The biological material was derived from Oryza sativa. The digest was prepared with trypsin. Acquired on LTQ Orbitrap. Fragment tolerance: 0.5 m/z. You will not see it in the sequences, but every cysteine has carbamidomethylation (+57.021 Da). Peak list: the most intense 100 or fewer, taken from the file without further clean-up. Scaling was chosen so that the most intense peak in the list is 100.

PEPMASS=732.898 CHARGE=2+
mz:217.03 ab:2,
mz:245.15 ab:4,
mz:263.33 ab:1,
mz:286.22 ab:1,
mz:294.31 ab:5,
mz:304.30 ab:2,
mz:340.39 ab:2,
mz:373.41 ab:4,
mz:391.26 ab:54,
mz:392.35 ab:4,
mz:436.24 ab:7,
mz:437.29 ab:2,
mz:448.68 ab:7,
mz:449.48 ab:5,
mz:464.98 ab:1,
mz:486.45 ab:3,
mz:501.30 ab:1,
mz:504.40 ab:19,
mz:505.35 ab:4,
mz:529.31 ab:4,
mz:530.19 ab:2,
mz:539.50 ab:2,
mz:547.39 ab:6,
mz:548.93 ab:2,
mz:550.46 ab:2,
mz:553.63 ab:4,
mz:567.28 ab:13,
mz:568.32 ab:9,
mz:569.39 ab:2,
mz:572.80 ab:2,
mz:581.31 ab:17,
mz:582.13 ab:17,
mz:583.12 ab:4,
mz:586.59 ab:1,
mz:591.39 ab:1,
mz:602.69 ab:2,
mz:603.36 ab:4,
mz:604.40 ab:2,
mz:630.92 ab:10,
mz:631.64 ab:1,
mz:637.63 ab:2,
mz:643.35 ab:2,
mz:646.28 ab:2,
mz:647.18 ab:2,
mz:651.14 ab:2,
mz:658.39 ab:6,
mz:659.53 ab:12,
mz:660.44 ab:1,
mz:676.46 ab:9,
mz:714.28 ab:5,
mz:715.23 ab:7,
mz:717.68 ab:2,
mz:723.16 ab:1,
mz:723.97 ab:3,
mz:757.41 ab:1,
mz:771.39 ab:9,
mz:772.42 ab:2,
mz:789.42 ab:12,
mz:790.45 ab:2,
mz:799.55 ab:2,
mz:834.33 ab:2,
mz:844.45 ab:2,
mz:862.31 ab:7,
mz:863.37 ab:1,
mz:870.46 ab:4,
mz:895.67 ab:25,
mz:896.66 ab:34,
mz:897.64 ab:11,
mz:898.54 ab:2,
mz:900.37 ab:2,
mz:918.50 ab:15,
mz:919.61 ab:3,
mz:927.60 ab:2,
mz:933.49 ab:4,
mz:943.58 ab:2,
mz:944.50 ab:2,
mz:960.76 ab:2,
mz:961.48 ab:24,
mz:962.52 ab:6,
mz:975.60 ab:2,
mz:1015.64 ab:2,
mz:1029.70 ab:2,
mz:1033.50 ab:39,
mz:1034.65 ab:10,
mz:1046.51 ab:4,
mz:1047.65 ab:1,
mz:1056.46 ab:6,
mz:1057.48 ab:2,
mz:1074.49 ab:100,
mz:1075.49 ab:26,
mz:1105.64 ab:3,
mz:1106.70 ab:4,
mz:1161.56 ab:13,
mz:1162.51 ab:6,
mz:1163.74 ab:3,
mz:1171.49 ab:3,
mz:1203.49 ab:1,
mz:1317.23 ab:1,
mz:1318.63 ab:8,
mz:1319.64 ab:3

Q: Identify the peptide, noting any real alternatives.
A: {"FGVKDEWVLPFK": "very strong, 99%"}

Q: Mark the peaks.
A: 391.26 is y_3+; 504.40 is y_4+; 603.36 is y_5+; 789.42 is y_6+; 918.50 is y_7+; 1033.50 is y_8+; 1161.56 is y_9+; 581.31 is y_9++; 630.92 is y_10++; 659.53 is y_11++; 547.39 is b_5+; 676.46 is b_6+; 862.31 is b_7+; 961.48 is b_8+; 1074.49 is b_9+; 1171.49 is b_10+; 1318.63 is b_11+; 771.39 is y_6-H2O+; 529.31 is b_5-H2O+; 658.39 is b_6-H2O+; 943.58 is b_8-H2O+; 1056.46 is b_9-H2O+; 933.49 is a_8+; 1046.51 is a_9+; 723.97 is parent-H2O++; 392.35 is y_3+ iso1; 505.35 is y_4+ iso1; 604.40 is y_5+ iso1; 790.45 is y_6+ iso1; 863.37 is b_7+ iso1; 919.61 is y_7+ iso1; 962.52 is b_8+ iso1; 1034.65 is y_8+ iso1; 1075.49 is b_9+ iso1; 1162.51 is y_9+ iso1; 1319.64 is b_11+ iso1